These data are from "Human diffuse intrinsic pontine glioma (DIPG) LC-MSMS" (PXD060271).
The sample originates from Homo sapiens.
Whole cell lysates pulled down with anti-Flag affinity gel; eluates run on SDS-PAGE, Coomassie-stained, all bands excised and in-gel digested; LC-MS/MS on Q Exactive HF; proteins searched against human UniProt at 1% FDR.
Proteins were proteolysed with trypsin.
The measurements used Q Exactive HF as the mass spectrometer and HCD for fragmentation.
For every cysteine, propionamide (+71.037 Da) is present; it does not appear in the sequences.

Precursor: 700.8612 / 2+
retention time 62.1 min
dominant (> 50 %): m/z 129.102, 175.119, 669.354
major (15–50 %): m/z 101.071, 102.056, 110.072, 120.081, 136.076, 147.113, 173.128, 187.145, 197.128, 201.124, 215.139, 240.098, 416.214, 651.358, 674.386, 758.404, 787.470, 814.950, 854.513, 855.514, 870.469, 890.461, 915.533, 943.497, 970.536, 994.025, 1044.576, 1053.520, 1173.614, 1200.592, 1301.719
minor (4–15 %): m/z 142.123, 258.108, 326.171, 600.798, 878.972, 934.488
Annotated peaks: y1 +R (175.119) | y7 (890.461) | y8 +Y (1053.520) | y9 +F (1200.592) | y9^2 (600.798) | b2 +SI (201.124) | a2 (173.128) | imm E (102.056) | imm F (120.081) | imm Y (136.076)
Likeliest peptide: SIFYEEELSKR
Estimated confidence: highly likely, 90%
Next best: none close
Molecular formula: C63H97N15O21
Error: +6.8 ppm
Explained intensity: 24%
From protein: Serine/threonine-protein kinase MRCK alpha (CDC42BPA, Q5VT25)
Protein positions: 697-707
Neutral mass: 1399.708 Da
Residues whose order the peaks leave open: S1-I2, E5-K10